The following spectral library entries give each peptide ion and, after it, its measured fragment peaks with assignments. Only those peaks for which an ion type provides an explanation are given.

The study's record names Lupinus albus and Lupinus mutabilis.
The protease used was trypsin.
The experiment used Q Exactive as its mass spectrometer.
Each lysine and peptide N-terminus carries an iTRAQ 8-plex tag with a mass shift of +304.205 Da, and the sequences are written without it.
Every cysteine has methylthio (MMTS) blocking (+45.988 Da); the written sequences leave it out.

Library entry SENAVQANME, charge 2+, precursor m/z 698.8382
279.103; 29.6 (y2)
305.214; 34.5 (tag ion)
392.245; 9.8 (b1)
521.286; 15.2 (b2)
635.329; 41.1 (b3)
688.367; 15.3 (b4-H2O)
706.367; 100.0 (b4)
777.444; 11.4 (a5)
805.436; 71.1 (b5)
933.498; 33.8 (b6)
1004.534; 11.8 (b7)
1118.565; 17.3 (b8)
Est. probability: 0.99

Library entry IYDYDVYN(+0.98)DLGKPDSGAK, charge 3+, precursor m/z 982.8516
136.078; 28.7 (imm(Y))
305.212; 68.2 (tag ion)
390.300; 16.3 (a1)
418.294; 100.0 (b1)
451.318; 91.1 (y1)
666.412; 29.1 (y4)
696.387; 51.7 (b3)
740.948; 26.8 (y9(2+))
798.471; 15.9 (y10(2+))
878.487; 87.4 (y6)
974.481; 62.8 (b5)
1035.036; 48.3 (b12(2+))
1073.554; 25.9 (b6)
1126.093; 19.6 (y15(2+))
1351.645; 16.7 (b8)
1466.677; 27.5 (b9)
Est. probability: 0.98

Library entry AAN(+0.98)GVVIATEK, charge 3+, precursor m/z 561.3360
173.094; 5.2 (int(AT))
305.212; 12.6 (tag ion)
367.722; 7.0 (y4-H2O(2+))
376.249; 22.4 (b1)
424.262; 5.0 (y5-H2O(2+))
447.286; 14.1 (b2)
451.317; 46.5 (y1)
580.360; 25.9 (y2)
619.335; 49.4 (b4)
681.408; 40.4 (y3)
690.406; 20.1 (a5)
718.402; 99.5 (b5)
734.433; 17.0 (y4-H2O)
752.444; 29.1 (y4)
789.474; 7.7 (a6)
817.467; 100.0 (b6)
847.521; 7.1 (y5-H2O)
865.525; 11.7 (y5)
930.555; 13.5 (b7)
1001.589; 3.7 (b8)
Est. probability: 0.95

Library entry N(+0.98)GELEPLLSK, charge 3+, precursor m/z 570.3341
243.135; 6.8 (int(EL))
305.211; 15.6 (tag ion)
420.238; 28.0 (b1)
431.285; 13.8 (y5(2+))
451.317; 61.3 (y1)
477.260; 17.0 (b2)
538.349; 85.6 (y2)
578.313; 6.6 (a3)
606.302; 55.6 (b3)
651.433; 47.2 (y3)
691.390; 5.4 (a4)
719.386; 38.7 (b4)
764.515; 9.7 (y4)
820.434; 9.7 (a5)
848.427; 100.0 (b5)
861.569; 17.6 (y5)
945.482; 3.6 (b6)
1030.569; 3.7 (a7)
1058.567; 17.8 (b7)
Est. probability: 0.99